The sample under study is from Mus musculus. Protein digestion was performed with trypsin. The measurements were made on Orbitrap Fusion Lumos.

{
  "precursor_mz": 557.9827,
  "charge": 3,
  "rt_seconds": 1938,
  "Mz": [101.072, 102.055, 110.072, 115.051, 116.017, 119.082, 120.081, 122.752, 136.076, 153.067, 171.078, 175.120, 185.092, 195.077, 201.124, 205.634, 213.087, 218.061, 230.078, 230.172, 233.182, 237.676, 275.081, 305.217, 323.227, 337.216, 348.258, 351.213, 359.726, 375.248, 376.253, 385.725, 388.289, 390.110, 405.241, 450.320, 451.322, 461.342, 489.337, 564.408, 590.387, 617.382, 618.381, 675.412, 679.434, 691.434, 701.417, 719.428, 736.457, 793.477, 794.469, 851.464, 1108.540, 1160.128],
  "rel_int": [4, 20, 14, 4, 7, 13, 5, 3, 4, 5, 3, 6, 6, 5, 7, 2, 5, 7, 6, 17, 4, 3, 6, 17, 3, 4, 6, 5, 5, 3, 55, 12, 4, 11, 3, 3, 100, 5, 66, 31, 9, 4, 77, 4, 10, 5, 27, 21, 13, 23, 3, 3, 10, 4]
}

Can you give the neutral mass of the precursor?
1670.926 Da, which is the difference m/z − 1.00728 multiplied by 3.

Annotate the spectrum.
* 102.055 = imm E
* 115.051 = int(GG)
* 218.061 = int(C[Carbamidomethyl]G)
* 230.078 = int(GGD)
* 275.081 = int(C[Carbamidomethyl]GG)
* 305.217 = whole tag
* 348.258 = a1
* 359.726 = y4-H2O^2+
* 376.253 = b1
* 390.110 = int(C[Carbamidomethyl]GGD)
* 451.322 = y1
* 461.342 = a2
* 489.337 = b2
* 564.408 = y2
* 590.387 = a3
* 618.381 = b3
* 679.434 = y3
* 691.434 = a4
* 701.417 = b4-H2O
* 719.428 = b4
* 736.457 = y4
* 793.477 = y5
* 1108.540 = b8

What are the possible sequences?
[TMTpro]-ALETC[Carbamidomethyl]GGDLK[TMTpro] - high